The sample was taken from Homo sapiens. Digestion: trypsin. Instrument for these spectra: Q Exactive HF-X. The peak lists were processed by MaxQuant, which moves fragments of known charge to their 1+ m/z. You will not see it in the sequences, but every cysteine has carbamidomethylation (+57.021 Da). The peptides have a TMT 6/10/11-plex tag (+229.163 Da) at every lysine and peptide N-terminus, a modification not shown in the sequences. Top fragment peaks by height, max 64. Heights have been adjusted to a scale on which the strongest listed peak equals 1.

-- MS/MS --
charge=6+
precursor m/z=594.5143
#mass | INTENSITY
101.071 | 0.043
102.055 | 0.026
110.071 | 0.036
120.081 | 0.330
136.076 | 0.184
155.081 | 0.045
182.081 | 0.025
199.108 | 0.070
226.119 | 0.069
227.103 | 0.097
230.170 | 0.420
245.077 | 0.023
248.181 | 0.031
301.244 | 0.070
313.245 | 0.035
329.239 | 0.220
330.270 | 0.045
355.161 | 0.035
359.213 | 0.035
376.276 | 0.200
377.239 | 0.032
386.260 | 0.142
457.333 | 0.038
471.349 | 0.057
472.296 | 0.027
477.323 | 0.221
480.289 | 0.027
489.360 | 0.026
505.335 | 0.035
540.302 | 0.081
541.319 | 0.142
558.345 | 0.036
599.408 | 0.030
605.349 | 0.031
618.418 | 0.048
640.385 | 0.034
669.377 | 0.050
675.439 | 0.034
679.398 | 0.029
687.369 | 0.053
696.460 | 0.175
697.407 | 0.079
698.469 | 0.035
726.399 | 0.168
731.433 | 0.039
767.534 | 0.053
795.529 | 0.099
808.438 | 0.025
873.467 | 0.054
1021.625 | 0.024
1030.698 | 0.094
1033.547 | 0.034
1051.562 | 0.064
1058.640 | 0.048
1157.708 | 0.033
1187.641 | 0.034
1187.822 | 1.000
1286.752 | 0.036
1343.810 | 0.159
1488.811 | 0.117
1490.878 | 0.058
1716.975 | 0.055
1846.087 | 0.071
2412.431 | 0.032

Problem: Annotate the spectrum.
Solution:
m/z 376.276: y1
m/z 477.323: y2
m/z 640.385: y3
m/z 697.407: y4
m/z 1051.562: y7
m/z 1846.087: y13
m/z 329.239: b1
m/z 541.319: b3
m/z 669.377: b4
m/z 726.399: b5
m/z 873.467: b6
m/z 1343.810: b8
m/z 1490.878: b9
m/z 1716.975: b11
m/z 2412.431: b16
m/z 679.398: y4-H2O
m/z 808.438: y5-NH3
m/z 1033.547: y7-H2O
m/z 301.244: a1
m/z 226.119: internal PGA
m/z 355.161: internal PEQ
m/z 599.408: internal GAIK
m/z 618.418: internal FIK
m/z 675.439: internal GFIK
m/z 696.460: internal PGAIK
m/z 731.433: internal KFPE
m/z 795.529: internal PGAIKV
m/z 101.071: imm. Q
m/z 102.055: imm. E
m/z 120.081: imm. F
m/z 136.076: imm. Y
m/z 230.170: cleaved tag

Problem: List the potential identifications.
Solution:
1. VPDQGFIKFPEPGAIKVPEQGYTK: very strong, 99%